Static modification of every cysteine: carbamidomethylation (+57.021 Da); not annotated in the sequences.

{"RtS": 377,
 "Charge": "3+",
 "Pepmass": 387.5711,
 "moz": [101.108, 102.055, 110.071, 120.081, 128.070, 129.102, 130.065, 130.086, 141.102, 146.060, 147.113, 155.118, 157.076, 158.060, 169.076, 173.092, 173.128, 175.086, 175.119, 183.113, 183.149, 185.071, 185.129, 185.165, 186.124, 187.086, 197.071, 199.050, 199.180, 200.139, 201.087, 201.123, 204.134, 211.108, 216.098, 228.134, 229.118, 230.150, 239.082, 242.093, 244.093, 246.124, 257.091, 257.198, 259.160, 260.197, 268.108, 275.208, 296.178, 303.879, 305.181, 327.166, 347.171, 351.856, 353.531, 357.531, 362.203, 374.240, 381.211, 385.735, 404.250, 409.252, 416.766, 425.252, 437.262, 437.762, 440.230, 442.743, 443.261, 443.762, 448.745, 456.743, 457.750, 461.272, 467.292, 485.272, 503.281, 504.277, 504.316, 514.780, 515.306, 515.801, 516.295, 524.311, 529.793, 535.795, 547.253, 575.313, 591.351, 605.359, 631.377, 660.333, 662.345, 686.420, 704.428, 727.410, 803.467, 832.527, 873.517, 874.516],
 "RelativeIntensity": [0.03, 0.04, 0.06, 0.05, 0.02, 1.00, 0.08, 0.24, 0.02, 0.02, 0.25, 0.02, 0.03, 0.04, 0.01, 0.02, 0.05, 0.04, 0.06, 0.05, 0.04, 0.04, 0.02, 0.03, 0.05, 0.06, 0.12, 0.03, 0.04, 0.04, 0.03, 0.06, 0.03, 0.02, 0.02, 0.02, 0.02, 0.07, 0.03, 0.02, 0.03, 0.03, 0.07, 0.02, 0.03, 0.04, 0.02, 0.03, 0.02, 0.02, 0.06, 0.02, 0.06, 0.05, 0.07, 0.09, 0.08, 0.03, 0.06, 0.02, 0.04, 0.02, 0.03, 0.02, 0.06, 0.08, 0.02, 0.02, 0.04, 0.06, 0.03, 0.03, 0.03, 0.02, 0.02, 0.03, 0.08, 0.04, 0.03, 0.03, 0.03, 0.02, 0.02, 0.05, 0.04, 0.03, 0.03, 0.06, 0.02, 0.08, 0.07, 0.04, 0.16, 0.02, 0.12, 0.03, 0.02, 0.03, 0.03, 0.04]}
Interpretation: LNTKVTGATKK, confident, 99%
Modifications: none
Calculated mass: 1159.6925 Da
Precursor mass error: -0.9 ppm
Bond coverage: 8 of 10
Source protein: Dihydrolipoyl dehydrogenase, mitochondrial (DLD, P09622)
Protein positions: 274-284
Organism: Homo sapiens
Neutral mass: 1159.691 Da
Residues whose order the peaks leave open: G7-T9
Fragment matches:
129.102 → y1-H2O
147.113 → y1
130.086 → y1-NH3
704.428 → y7
605.359 → y6
524.311 → y10²⁺
200.139 → a2
832.527 → y8
275.208 → y2
515.306 → y10-H2O²⁺
504.316 → y5
101.108 → imm K
416.766 → y8²⁺
515.801 → y10-NH3²⁺
228.134 → b2
211.108 → b2-NH3
686.420 → y7-H2O
467.292 → y9²⁺
257.198 → y2-H2O

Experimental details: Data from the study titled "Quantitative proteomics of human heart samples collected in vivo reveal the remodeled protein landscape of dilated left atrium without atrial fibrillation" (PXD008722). The sample originates from Homo sapiens. Sample details: material: right atrium biopsy; clinical group: mitral valve regurgitation; fraction: 4. Digestion of the proteins employed trypsin. MS2 spectra: HCD, acquired on Q Exactive.